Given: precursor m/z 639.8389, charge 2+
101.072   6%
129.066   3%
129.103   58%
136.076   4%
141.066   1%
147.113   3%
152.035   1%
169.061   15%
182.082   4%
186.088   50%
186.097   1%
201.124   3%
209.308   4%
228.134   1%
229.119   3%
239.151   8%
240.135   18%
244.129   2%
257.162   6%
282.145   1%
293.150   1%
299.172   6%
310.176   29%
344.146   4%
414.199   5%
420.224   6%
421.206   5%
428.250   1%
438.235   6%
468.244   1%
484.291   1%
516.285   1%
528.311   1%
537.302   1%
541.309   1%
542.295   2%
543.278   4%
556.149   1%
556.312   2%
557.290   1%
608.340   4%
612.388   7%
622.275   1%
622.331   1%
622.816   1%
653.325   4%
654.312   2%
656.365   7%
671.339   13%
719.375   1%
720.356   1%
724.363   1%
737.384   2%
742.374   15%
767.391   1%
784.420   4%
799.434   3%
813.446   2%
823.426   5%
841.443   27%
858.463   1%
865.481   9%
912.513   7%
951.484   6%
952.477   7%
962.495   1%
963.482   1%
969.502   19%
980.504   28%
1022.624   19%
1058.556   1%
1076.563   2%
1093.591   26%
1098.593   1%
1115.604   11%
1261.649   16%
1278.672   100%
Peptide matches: {"GQIDKEAVQKY": "high"}
Chemical formula: C56H91N15O19
Theoretical neutral mass: 1277.6616 Da
Precursor error: +1.3 ppm
Explained intensity: 69%
Cleavages seen: 9 of 10
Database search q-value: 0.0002
Organism: Homo sapiens
Observed mass: 1277.663 Da
Peak assignments:
ion	m/z
immonium Q	101.07
immonium Y	136.08
b2-NH3	169.06
y1	182.08
b2	186.09
internal-ID-CO	201.12
internal-VQ	228.13
internal-ID	229.12
internal-DK	244.13
internal-QK	257.16
b3-NH3	282.15
y2-NH3	293.15
b3	299.17
y2	310.18
b4	414.20
y3-H2O	420.22
y3-NH3	421.21
internal-KEAV	428.25
y3	438.24
y4	537.30
b5	542.30
y5	608.34
b6-H2O	653.33
b6-NH3	654.31
b6	671.34
y6-H2O	719.38
y6-NH3	720.36
b7-H2O	724.36
y6	737.38
b7	742.37
a8	813.45
b8-H2O	823.43
b8	841.44
y7	865.48
b9-H2O	951.48
b9-NH3	952.48
y8-H2O	962.50
y8-NH3	963.48
b9	969.50
y8	980.50
y9-NH3	1076.56
y9	1093.59
p	1278.67

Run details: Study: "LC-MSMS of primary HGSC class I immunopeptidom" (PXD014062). This sample is of Homo sapiens origin. Sample details: material: ovarian tumor tissue; clinical group: high-grade serous ovarian carcinoma; extract: MHC class I immunoprecipitated peptides (W6/32). The experiment did not involve protease digestion of the sample. Spectra were acquired on Q Exactive HF.